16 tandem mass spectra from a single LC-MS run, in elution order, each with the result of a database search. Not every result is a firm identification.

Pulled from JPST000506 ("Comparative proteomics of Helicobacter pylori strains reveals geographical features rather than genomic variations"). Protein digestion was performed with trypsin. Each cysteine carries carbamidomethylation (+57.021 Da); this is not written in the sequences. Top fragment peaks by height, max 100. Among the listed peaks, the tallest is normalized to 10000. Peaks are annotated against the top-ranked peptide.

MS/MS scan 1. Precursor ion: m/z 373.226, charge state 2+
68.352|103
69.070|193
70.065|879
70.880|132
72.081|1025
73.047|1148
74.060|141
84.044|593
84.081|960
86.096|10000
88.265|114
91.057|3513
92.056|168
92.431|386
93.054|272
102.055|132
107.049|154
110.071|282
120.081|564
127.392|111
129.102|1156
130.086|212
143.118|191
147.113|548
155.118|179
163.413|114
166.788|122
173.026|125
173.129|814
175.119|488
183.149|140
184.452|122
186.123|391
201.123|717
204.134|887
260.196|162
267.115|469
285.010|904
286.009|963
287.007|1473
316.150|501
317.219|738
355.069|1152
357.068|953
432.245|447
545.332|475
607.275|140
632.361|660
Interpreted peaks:
147.113,y1
204.134,y2
317.219,y3
432.245,y4
545.332,y5
632.361,y6
201.123,b2
129.102,y1-H2O
130.086,y1-NH3
186.123,y2-H2O
173.129,a2
316.150,internal SLD
84.081,imm K-NH3
86.096,imm L/I
Proposed sequence: LSLDLGK, probability 0.95
Matched intensity: 51%
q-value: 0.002
Protein's organism: Helicobacter pylori
Residues the ladder does not order: none

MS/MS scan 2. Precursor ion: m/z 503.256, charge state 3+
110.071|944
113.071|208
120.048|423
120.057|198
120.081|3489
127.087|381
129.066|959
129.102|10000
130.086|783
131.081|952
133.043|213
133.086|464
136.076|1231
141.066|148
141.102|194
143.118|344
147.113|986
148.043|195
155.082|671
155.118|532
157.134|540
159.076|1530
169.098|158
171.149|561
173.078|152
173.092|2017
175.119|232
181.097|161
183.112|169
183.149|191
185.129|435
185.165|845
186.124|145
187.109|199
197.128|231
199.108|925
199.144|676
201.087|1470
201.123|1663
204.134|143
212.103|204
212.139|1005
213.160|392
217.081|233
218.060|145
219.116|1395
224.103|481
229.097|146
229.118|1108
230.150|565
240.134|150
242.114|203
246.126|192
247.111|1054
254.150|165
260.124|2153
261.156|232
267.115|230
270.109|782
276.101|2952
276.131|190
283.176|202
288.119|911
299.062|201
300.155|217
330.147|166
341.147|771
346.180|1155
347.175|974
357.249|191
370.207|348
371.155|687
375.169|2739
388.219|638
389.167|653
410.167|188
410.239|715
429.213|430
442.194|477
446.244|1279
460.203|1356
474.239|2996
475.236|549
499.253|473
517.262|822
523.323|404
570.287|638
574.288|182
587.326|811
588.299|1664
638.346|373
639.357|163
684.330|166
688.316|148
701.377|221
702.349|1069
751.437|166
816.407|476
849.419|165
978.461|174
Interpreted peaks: nothing assigned
Proposed sequence: unassigned

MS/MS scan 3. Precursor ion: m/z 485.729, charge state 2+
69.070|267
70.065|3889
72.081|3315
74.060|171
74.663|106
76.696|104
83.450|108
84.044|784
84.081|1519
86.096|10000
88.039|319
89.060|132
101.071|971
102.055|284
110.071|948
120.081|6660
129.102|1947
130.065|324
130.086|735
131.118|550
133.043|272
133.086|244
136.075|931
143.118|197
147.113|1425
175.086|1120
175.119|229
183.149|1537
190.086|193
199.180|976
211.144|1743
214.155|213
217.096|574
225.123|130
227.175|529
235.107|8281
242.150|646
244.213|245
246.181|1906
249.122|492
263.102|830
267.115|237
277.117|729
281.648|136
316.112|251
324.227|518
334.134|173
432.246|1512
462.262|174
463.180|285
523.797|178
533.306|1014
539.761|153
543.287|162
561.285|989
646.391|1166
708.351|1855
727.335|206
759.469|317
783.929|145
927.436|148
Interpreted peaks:
147.113,y1
246.181,y2
432.246,y4
561.285,y5
708.351,y6
263.102,b2
129.102,y1-H2O
130.086,y1-NH3
88.039,a1
235.107,a2
249.122,internal FE-CO
277.117,internal FE
316.112,internal EGE
463.180,internal FEGE
72.081,imm V
84.044,imm E-H2O
84.081,imm K-NH3
102.055,imm E
120.081,imm F
Proposed sequence: DFFEGEVK, probability 0.85
Matched intensity: 52%
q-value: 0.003
Protein's organism: Helicobacter pylori
Residues the ladder does not order: D1-F2, G5-E6

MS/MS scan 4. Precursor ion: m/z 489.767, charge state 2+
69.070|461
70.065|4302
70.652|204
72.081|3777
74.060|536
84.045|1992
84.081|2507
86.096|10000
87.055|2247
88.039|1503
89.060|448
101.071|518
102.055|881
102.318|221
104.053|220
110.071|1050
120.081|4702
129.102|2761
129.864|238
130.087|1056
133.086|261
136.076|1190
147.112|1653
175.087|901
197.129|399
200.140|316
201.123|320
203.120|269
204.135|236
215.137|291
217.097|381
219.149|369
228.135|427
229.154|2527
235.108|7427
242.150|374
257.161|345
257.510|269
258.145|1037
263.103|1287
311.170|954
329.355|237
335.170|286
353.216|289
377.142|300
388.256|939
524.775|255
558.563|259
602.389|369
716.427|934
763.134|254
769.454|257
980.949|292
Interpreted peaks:
147.112,y1
388.256,y3
602.389,y5
716.427,y6
263.103,b2
377.142,b3
129.102,y1-H2O
130.087,y1-NH3
257.161,y2-H2O
258.145,y2-NH3
88.039,a1
235.108,a2
197.129,internal LT-H2O
200.140,internal NL-CO
215.137,internal LT
228.135,internal NL
242.150,internal IQ
74.060,imm T
84.045,imm Q-NH3
84.081,imm K-NH3
86.096,imm L/I
87.055,imm N
101.071,imm Q
120.081,imm F
Proposed sequence: DFNLTIQK, probability 0.45

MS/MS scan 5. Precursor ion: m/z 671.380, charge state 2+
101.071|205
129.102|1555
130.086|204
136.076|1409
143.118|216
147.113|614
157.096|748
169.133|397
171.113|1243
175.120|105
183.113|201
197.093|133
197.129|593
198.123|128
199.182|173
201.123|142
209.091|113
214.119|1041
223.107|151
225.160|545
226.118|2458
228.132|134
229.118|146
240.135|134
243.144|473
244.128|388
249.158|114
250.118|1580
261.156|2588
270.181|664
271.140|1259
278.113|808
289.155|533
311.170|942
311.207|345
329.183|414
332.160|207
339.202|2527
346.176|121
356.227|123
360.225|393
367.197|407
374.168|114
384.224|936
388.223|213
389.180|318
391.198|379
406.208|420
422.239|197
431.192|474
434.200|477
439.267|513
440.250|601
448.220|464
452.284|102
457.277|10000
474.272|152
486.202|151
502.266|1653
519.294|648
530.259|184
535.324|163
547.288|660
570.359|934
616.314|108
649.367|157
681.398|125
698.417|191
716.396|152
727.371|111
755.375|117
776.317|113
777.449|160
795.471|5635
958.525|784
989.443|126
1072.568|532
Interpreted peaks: nothing assigned
Proposed sequence: unknown

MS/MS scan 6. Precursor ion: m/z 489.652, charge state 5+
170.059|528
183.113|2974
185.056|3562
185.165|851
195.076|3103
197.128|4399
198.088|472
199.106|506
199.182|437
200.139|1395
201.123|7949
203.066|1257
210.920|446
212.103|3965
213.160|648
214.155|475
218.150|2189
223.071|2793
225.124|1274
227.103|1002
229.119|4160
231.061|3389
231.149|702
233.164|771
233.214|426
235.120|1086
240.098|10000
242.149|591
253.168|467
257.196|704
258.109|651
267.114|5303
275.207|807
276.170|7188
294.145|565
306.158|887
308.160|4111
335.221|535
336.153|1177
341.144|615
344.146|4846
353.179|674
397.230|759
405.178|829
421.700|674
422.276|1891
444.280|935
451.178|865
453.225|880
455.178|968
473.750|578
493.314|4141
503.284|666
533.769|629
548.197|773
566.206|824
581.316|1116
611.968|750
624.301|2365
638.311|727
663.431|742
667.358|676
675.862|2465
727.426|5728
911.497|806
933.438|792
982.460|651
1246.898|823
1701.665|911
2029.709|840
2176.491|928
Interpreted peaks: nothing assigned
Proposed sequence: no peptide assigned

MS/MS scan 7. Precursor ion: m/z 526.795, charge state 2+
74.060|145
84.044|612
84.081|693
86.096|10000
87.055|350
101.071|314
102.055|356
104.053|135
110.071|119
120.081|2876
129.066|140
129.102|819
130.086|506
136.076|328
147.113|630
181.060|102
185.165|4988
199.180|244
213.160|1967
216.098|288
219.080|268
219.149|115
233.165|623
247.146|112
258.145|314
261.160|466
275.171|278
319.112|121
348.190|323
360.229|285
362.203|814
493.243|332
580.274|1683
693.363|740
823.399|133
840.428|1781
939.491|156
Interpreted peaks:
147.113,y1
275.171,y2
362.203,y3
493.243,y4
580.274,y5
693.363,y6
840.428,y7
939.491,y8
213.160,b2
360.229,b3
129.102,y1-H2O
130.086,y1-NH3
258.145,y2-NH3
823.399,y7-NH3
185.165,a2
216.098,internal SQ
219.080,internal SM
219.149,internal VF-CO
233.165,internal FL-CO
247.146,internal VF
261.160,internal FL
348.190,internal FLS
84.044,imm Q-NH3
84.081,imm K-NH3
86.096,imm L/I
101.071,imm Q
104.053,imm M
120.081,imm F
Proposed sequence: IVFLSMSQK, probability 0.98
Matched intensity: 94%
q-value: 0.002
Protein's organism: Helicobacter pylori
Residues the ladder does not order: none

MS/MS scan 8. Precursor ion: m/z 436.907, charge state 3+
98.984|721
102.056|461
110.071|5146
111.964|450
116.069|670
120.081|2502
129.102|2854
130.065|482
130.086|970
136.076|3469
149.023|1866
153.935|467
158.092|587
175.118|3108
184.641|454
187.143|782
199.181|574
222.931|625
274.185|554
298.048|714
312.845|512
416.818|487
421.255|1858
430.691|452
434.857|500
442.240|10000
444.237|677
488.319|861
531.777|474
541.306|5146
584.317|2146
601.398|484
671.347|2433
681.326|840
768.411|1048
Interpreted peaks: nothing assigned
Proposed sequence: unassigned

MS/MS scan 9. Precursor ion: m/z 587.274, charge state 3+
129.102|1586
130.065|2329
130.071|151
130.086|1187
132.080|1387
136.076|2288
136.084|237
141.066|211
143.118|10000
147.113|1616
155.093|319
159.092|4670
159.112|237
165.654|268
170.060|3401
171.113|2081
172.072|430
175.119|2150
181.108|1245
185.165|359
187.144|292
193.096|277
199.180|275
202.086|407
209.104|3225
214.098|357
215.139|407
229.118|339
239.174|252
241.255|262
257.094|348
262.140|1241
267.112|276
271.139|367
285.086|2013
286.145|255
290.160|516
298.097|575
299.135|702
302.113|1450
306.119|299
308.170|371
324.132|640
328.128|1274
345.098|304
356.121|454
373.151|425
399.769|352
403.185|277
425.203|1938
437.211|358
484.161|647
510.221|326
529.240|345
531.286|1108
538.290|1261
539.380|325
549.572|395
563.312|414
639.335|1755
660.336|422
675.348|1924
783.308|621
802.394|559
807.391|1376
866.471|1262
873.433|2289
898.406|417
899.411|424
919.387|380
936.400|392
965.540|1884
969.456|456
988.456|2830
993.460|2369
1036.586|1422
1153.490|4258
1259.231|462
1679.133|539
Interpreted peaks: nothing assigned
Proposed sequence: no confident match

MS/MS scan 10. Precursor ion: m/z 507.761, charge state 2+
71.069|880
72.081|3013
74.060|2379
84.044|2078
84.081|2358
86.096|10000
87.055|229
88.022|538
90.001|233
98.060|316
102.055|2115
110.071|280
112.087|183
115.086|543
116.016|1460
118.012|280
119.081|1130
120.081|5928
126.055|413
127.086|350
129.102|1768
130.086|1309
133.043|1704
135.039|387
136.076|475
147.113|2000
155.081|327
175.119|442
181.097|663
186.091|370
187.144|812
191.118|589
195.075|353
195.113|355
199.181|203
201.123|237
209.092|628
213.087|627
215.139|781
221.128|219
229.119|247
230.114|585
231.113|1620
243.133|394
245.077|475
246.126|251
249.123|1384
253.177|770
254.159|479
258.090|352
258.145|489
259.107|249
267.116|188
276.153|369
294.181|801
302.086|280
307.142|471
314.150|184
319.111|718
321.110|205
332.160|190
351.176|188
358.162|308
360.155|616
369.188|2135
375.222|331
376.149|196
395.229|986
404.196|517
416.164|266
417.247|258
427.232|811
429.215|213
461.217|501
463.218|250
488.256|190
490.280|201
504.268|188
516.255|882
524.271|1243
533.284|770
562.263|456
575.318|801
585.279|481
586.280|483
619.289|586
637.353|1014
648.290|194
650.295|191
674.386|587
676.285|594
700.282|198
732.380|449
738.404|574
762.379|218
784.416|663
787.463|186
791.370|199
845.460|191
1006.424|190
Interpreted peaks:
147.113,y1
294.181,y2
395.229,y3
524.271,y4
637.353,y5
738.404,y6
129.102,y1-H2O
130.086,y1-NH3
259.107,b2-H2O
360.155,b3-H2O
102.055,a1
249.123,a2
74.060,imm T
84.044,imm E-H2O
84.081,imm K-NH3
86.096,imm L/I
120.081,imm F
Proposed sequence: EFTLETFK, probability 0.98
Matched intensity: 47%
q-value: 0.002
Protein's organism: Helicobacter pylori
Residues the ladder does not order: E1-F2

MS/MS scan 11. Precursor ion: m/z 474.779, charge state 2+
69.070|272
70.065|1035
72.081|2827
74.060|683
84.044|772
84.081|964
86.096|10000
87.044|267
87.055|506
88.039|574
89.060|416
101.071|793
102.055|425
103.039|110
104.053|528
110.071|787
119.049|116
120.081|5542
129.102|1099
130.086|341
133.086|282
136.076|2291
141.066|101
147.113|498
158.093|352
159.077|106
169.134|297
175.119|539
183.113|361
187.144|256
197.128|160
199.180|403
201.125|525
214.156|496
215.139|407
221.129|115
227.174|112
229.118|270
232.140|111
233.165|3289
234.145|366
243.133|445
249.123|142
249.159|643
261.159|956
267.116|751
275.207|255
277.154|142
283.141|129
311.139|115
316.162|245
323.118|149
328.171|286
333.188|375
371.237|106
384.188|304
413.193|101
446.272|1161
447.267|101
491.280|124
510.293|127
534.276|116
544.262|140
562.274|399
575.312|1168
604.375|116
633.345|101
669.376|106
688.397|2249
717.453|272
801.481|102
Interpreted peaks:
175.119,y1
232.140,y2
333.188,y3
446.272,y4
575.312,y5
688.397,y6
801.481,y7
261.159,b2
158.093,y1-NH3
316.162,y3-NH3
233.165,a2
141.066,internal TG-H2O
159.077,internal TG
187.144,internal IT-CO
197.128,internal IT-H2O
199.180,internal IL-CO
215.139,internal IT
227.174,internal IL
243.133,internal LE
74.060,imm T
84.044,imm E-H2O
86.096,imm L/I
102.055,imm E
120.081,imm F
Proposed sequence: FILEITGR, probability 0.99
Matched intensity: 59%
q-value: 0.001
Protein's organism: Helicobacter pylori
Residues the ladder does not order: none

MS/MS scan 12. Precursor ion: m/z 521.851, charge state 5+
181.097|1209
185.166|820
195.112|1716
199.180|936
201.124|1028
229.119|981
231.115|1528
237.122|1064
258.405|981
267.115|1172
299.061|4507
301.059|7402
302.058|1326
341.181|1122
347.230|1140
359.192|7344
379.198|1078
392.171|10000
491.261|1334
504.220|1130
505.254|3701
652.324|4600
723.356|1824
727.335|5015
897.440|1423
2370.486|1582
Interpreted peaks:
392.171,y3
505.254,y4
652.324,y5
723.356,y6
181.097,b3²⁺
341.181,internal KTE-H2O
359.192,internal KTE
Proposed sequence: MKTEDFHHVIDNNLTSAFIGCR, probability 0.60

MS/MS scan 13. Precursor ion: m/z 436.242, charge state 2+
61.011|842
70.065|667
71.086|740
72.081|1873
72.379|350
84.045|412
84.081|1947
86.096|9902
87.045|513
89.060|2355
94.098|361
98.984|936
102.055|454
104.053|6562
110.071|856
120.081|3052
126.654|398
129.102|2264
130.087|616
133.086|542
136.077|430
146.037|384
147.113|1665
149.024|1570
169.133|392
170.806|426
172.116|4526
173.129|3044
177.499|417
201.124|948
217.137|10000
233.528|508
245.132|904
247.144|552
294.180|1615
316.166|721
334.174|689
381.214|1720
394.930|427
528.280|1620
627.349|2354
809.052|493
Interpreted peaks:
147.113,y1
294.180,y2
381.214,y3
528.280,y4
627.349,y5
245.132,b2
129.102,y1-H2O
130.087,y1-NH3
217.137,a2
247.144,internal VF
316.166,internal VFS-H2O
334.174,internal VFS
72.081,imm V
84.081,imm K-NH3
86.096,imm L/I
104.053,imm M
120.081,imm F
Proposed sequence: MIVFSFK, probability 0.90
Matched intensity: 68%
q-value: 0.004
Protein's organism: Helicobacter pylori
Residues the ladder does not order: M1-I2

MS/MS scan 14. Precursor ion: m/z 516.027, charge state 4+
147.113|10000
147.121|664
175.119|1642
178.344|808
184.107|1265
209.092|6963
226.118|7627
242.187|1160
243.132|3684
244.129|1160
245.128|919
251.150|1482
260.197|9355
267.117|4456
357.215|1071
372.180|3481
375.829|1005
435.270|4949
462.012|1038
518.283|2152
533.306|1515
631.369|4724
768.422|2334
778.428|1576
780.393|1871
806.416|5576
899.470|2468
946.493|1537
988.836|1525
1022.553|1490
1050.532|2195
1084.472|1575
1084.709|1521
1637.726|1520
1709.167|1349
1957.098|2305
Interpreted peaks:
147.113,y1
260.197,y2
518.283,y4
631.369,y5
768.422,y6
899.470,y7
244.129,b2
357.215,b3
242.187,y2-H2O
226.118,b2-H2O
243.132,internal LE
245.128,internal PF
251.150,internal HL
372.180,internal LEE
Proposed sequence: DKLERPFYIMHLEELK, probability 0.99
Matched intensity: 52%
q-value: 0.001
Residues the ladder does not order: D1-K2, E4-I9

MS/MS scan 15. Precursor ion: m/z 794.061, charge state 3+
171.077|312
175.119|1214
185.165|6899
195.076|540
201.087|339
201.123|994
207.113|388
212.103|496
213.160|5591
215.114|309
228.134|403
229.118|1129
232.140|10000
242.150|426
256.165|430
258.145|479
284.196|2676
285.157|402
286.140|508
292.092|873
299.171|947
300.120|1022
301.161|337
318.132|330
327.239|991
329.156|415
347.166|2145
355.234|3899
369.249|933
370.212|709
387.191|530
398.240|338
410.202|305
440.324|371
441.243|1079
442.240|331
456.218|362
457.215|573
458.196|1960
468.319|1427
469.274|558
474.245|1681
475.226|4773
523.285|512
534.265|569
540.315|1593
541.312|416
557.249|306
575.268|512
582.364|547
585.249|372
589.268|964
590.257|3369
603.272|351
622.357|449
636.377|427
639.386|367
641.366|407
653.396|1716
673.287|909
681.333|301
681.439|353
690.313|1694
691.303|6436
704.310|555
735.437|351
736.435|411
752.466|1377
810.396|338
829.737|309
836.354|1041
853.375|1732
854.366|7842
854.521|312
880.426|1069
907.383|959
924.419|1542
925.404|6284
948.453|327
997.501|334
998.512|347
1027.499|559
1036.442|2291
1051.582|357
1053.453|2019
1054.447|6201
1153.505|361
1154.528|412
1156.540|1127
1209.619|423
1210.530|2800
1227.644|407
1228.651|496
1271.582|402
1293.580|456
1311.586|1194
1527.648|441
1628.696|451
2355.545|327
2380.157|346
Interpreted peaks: nothing assigned
Proposed sequence: unidentified

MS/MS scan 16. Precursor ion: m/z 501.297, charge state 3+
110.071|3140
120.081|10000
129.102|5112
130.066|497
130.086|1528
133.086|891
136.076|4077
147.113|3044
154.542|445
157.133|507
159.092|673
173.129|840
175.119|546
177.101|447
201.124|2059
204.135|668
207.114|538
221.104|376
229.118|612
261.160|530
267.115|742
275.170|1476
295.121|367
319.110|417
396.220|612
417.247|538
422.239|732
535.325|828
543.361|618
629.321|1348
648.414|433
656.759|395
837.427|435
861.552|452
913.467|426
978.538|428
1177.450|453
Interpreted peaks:
147.113,y1
204.135,y2
275.170,y3
422.239,y4
535.325,y5
648.414,y6
129.102,y1-H2O
130.086,y1-NH3
396.220,b4-NH3
261.160,internal LF
120.081,imm F
Proposed sequence: KGLNIQEAILFAGK, probability 0.90
Matched intensity: 53%
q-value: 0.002
Residues the ladder does not order: K1-A8